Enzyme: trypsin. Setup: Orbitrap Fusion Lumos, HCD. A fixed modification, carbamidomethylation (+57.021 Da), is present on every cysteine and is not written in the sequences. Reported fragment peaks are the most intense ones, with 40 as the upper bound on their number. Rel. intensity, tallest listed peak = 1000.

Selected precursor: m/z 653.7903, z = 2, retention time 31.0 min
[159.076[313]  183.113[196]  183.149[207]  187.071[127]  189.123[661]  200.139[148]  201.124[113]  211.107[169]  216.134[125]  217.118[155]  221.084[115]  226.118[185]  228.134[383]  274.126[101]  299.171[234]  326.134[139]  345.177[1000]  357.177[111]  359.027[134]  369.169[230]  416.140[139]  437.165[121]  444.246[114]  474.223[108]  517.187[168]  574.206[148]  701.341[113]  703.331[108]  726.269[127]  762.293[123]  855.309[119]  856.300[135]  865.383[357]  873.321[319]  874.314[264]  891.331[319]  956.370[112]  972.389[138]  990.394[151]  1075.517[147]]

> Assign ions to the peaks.
189.123 y2 | 187.071 b2 | 416.140 b4 | 517.187 b5 | 574.206 b6 | 762.293 b8 | 891.331 b9 | 990.394 b10 | 299.171 y3-18 | 873.321 b9-18 | 972.389 b10-18 | 159.076 a2 | 357.177 int. EVQ

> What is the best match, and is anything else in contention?
DANDTGSTEVQVA - confident

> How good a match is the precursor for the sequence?
A theoretical m/z of 653.7915 puts the error at -1.8 ppm.

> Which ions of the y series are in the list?
y2.

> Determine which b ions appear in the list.
b2, b4, b5, b6, b8, b9 and b10.